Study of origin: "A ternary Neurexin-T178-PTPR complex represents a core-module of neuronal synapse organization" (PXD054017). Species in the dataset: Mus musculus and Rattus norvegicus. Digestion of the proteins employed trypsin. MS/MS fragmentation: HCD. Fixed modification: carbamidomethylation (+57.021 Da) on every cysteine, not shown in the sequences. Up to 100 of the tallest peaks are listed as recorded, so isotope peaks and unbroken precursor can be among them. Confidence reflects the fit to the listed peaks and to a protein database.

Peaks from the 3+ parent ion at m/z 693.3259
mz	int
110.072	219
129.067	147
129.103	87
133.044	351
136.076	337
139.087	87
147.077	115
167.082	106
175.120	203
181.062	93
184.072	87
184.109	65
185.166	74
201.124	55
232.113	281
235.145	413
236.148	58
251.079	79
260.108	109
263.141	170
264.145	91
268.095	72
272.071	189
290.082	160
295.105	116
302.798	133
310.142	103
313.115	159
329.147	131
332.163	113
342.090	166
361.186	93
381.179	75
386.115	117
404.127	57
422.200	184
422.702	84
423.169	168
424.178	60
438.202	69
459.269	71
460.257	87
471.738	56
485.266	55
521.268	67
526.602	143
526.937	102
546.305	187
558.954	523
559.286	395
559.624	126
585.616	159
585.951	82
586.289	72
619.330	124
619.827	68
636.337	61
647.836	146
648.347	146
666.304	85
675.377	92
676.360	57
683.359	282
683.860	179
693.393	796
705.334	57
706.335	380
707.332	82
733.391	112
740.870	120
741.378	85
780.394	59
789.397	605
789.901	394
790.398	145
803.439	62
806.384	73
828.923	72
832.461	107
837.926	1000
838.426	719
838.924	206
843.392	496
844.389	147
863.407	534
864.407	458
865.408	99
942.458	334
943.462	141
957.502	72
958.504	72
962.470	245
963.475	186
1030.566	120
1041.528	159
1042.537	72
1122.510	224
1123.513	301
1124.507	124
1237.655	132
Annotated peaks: 175.12 [y1 +R] | 459.27 [y5] | 546.31 [y6 +S] | 706.34 [y7 +C] | 843.39 [y8 +H] | 422.20 [y8^2+] | 942.46 [y9 +V] | 471.74 [y9^2+] | 1041.53 [y10 +V] | 521.27 [y10^2+] | 1237.66 [y12 +PV] | 619.33 [y12^2+] | 647.84 [y13^2+ +G] | 683.36 [y14^2+ +A] | 740.87 [y15^2+ +D] | 789.40 [y16^2+ +P] | 837.93 [y17^2+ +P] | 558.95 [y17^3+] | 290.08 [b2 +[Formyl]-TC] | 404.13 [b3 +N] | 780.39 [y16-18^2+] | 828.92 [y17-18^2+] | 272.07 [b2-18] | 386.12 [b3-18] | 129.07 [internal AG] | 310.14 [internal PPD] | 381.18 [internal PPDA] | 438.20 [internal PPDAG] | 110.07 [H immonium] | 133.04 [C(cam) immonium] | 422.70 [y8^2+ isotope] | 559.29 [y17^3+ isotope] | 559.62 [y17^3+ 2nd isotope] | 619.83 [y12^2+ isotope] | 683.86 [y14^2+ isotope] | 707.33 [y7 isotope] | 741.38 [y15^2+ isotope] | 789.90 [y16^2+ isotope] | 790.40 [y16^2+ 2nd isotope] | 838.43 [y17^2+ isotope] | 838.92 [y17^2+ 2nd isotope] | 844.39 [y8 isotope] | 943.46 [y9 isotope] | 1042.54 [y10 isotope]
Proposed sequence: [Formyl]-TCNPPDAGPVVVHCSAGVGR
Confidence: likely
Alternatives: T[Formyl]CNPPDAGPVVVHCSAGVGR (long shot)
Observed mass: 2076.956 Da